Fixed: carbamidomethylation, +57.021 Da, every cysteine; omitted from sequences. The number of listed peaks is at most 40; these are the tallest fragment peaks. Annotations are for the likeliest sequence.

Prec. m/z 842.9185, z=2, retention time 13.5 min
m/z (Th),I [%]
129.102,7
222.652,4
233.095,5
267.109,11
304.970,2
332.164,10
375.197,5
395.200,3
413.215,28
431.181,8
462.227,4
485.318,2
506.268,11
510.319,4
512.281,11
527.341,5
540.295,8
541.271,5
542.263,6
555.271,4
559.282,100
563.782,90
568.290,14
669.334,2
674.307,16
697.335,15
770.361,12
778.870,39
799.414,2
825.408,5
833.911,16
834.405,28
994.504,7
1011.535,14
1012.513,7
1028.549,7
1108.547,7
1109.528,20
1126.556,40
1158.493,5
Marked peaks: {"y6": 559.28, "b10(2+)": 563.78, "b10": 1126.56, "p-17(2+)": 834.41, "b10-17": 1109.53, "y7": 674.31, "p-18(2+)": 833.91, "b9": 1011.54, "b9(2+)": 506.27, "b9-17": 994.50, "b10-18": 1108.55, "y1-18": 129.10, "y4": 375.20, "y6-18": 541.27, "b4": 527.34, "y12": 1158.49, "b10-17(2+)": 555.27, "y5": 462.23, "b4-17": 510.32}
Shortlist:
- RITRPGNTDDPSGGNK (confidence 0.90)
Molecular formula: C67H113N25O26; Monoisotopic mass: 1683.8289 Da; Share of listed intensity explained: 65%; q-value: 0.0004; Neutral mass: 1683.822 Da; Residues the ladder does not order: R1-R4, P5-D9, G13-K16

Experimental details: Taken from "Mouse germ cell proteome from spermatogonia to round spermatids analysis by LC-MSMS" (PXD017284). Organism(s): Mus musculus. Recorded for this sample: material: male germ cells; time: round spermatids; fraction: fraction 1. Digestion enzyme: trypsin. The peptide ions were fragmented by HCD; the mass spectrometer was Q Exactive HF.